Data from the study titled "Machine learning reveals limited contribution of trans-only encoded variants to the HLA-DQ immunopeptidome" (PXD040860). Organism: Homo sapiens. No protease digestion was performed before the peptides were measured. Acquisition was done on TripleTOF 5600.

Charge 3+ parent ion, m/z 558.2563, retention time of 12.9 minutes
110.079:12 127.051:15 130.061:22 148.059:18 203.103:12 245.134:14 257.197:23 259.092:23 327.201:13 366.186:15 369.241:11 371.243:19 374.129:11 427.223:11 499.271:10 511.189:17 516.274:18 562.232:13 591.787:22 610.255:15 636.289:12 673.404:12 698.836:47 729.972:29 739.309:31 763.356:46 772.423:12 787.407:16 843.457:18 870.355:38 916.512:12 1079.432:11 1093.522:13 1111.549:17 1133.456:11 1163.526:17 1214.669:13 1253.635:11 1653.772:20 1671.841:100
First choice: GDNSHVEMKLAVDEE - 99%
Modified residues: none; Calculated mass: 1671.7410 Da; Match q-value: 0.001; Protein's organism: Homo sapiens
Matched peaks: 148.06 y1, 259.09 y2-H2O, 374.13 b4, 511.19 b5, 562.23 y5, 591.79 b11²⁺, 610.26 b6, 698.84 b13²⁺, 739.31 b7, 763.36 b14²⁺, 870.36 b8, 1093.52 b10-H2O, 1111.55 b10